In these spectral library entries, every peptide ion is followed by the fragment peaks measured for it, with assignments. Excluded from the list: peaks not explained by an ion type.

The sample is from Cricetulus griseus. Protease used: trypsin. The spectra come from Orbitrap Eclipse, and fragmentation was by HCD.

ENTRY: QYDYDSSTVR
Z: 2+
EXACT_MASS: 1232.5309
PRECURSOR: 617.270
mass/charge, intensity, annotation
129.113, 4, R immonium
136.075, 86, Y immonium
158.093, 4, y1-NH3
175.118, 42, y1
203.068, 4, int DS
251.102, 20, int YD-CO
264.133, 24, a2
274.121, 12, b2-H2O
275.105, 16, b2-NH3
279.098, 15, int YD
292.131, 7, b2
375.234, 9, y3
389.148, 10, b3-H2O
390.129, 15, b3-NH3
394.121, 7, int DYD
462.268, 15, y4
531.294, 4, y5-H2O
549.297, 72, y5
608.259, 100, parent-H2O++
664.324, 83, y6
667.242, 9, b5-H2O
827.389, 34, y7
942.413, 65, y8
Est. probability: 99%

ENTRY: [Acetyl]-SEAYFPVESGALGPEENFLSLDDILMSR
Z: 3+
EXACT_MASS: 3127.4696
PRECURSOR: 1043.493
mass/charge, intensity, annotation
227.103, 2, int PE
241.081, 27, b2-H2O
245.125, 3, y2-NH3
259.092, 11, b2
262.150, 7, y2
284.122, 1, int GPE
302.133, 2, a3
312.118, 2, b3-H2O
326.171, 10, int PVE
330.129, 100, b3
344.195, 1, int FPV
345.138, 2, int ESGA
356.143, 2, int PEE
393.192, 10, y3
413.203, 4, int PVES
465.194, 2, a4
493.191, 42, b4
506.275, 11, y4
541.261, 8, int PVESGA
619.362, 7, y5
640.259, 7, b5
734.387, 7, y6
737.303, 2, b6
849.413, 13, y7
918.440, 3, y16++
962.492, 11, y8
1049.527, 29, y9
1162.617, 17, y10
1180.529, 2, b11
1245.114, 4, y23++
1309.666, 5, y11
1310.116, 2, y24-NH3++
1310.671, 7, y11 isotope
1423.729, 6, y12
1552.768, 4, y13
1664.793, 2, y14-NH3
1778.862, 6, y15
1779.863, 14, y15 isotope
1835.884, 13, y16
1836.880, 24, y16 isotope
1948.981, 3, y17
1949.989, 5, y17 isotope
Est. probability: 99%

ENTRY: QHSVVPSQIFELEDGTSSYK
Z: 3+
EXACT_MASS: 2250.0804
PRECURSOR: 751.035
mass/charge, intensity, annotation
295.141, 22, int PSQ-H2O
310.175, 14, y2
313.151, 18, int PSQ
390.202, 12, int IFE
397.211, 13, y3
423.217, 36, b8-H2O++
432.225, 19, b8++
434.212, 13, b4-H2O
435.200, 14, b4-NH3
452.223, 21, b4
484.242, 24, y4
488.763, 21, b9++
533.277, 40, b5-H2O
534.271, 44, b5-NH3
551.293, 100, b5
626.808, 15, b11++
642.302, 48, y6
717.370, 21, b7-H2O
757.334, 75, y7
845.428, 25, b8-H2O
846.420, 38, b8-NH3
863.433, 71, b8
886.374, 92, y8
959.500, 30, b9-NH3
976.529, 42, b9
999.460, 83, y9
1128.491, 66, y10
1275.573, 78, y11
Est. probability: 99%

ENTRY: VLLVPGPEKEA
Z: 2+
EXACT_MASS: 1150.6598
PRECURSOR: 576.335
mass/charge, intensity, annotation
185.164, 36, a2
213.159, 64, b2
326.243, 57, b3
347.190, 5, y3
364.182, 8, y7++
381.176, 12, int PGPE
509.270, 12, int PGPEK
573.285, 7, y5
630.308, 5, y6
638.308, 7, int PGPEKE
727.359, 100, y7
826.427, 10, y8
Est. probability: 99%